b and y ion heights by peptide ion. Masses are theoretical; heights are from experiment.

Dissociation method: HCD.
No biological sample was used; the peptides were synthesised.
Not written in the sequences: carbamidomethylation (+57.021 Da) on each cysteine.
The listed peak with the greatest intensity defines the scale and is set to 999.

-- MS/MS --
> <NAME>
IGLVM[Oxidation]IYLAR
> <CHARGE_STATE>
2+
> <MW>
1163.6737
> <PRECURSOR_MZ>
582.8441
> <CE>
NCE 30
m/z           интенсивность отнесение
-----------------------------------------
782.423       999           y6
635.388       569           y5
284.197       549           b3
522.303       490           y4
881.491       480           y7
1051.597      360           y9
441.249       320           y7^2+
171.113       210           b2
359.240       140           y3
391.715       130           y6^2+
246.156       110           y2
497.791       110           y8^2+
383.265       90            b4
530.301       80            b5
175.119       70            y1
526.302       70            y9^2+
994.575       70            y8
643.385       40            b6
806.448       30            b7

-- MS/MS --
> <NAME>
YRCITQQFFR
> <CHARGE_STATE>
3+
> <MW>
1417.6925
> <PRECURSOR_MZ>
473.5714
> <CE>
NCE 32
m/z           интенсивность отнесение
-----------------------------------------
469.256       999           y3
597.314       979           y4
480.202       609           b3
593.286       539           b4
725.373       519           y5
175.119       500           y1
322.187       450           y2
694.334       350           b5
347.671       320           b5^2+
320.172       230           b2
822.393       230           b6
470.256       220           y7^2+
826.421       160           y6
240.605       60            b3^2+

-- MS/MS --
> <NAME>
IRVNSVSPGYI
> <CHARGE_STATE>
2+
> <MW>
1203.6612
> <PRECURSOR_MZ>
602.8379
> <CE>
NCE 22
m/z           интенсивность отнесение
-----------------------------------------
449.239       999           y4
756.436       809           b7
537.291       639           b10^2+
669.404       280           b6
536.271       250           y5
910.510       240           b9
295.165       140           y2
132.102       130           y1
1073.574      130           b10
455.759       110           b9^2+
270.192       30            b2
427.248       30            b8^2+
378.722       20            b7^2+
483.304       20            b4
570.336       20            b5
352.187       10            y3

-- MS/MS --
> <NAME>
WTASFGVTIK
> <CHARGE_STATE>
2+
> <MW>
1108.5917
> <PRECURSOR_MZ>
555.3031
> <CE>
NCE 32
m/z           интенсивность отнесение
-----------------------------------------
822.472       999           y8
923.520       569           y9
751.435       420           y7
361.245       310           y3
517.334       230           y5
147.113       220           y1
288.134       190           b2
664.403       170           y6
260.197       100           y2
460.313       40            y4
359.171       10            b3

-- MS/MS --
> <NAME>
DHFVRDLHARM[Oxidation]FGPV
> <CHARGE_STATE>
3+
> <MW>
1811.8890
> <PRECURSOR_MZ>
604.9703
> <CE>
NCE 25
m/z           интенсивность отнесение
-----------------------------------------
522.276       999           y9^2+
780.909       799           y13^2+
253.093       599           b2
770.358       599           b6
799.886       599           b13^2+
215.139       399           y2
510.754       200           b8^2+
707.375       200           y12^2+
771.375       200           b12^2+

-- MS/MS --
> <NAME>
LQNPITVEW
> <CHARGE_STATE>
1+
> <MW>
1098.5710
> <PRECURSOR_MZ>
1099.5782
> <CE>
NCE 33
m/z           интенсивность отнесение
-----------------------------------------
242.150       999           b2
356.193       989           b3
453.246       380           b4
744.393       270           y6
334.140       160           y2
766.446       150           b7
566.330       130           b5
667.377       90            b6
534.256       60            y4
205.097       50            y1
895.488       40            b8

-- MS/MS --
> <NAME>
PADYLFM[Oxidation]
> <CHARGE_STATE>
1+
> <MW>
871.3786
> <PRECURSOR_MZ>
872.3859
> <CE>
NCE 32
m/z           интенсивность отнесение
-----------------------------------------
284.124       999           b3
447.187       659           b4
560.271       300           b5
313.122       270           y2
166.053       140           y1
707.340       80            b6
169.097       60            b2
426.206       60            y3

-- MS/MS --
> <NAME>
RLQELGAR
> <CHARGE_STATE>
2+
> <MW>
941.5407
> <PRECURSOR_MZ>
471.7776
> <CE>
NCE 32
m/z           интенсивность отнесение
-----------------------------------------
175.119       999           y1
786.447       899           y7
527.294       759           b4
416.262       679           y4
768.436       659           b7
673.363       569           y6
697.399       470           b6
640.378       330           b5
545.304       170           y5
398.251       130           b3
246.156       80            y2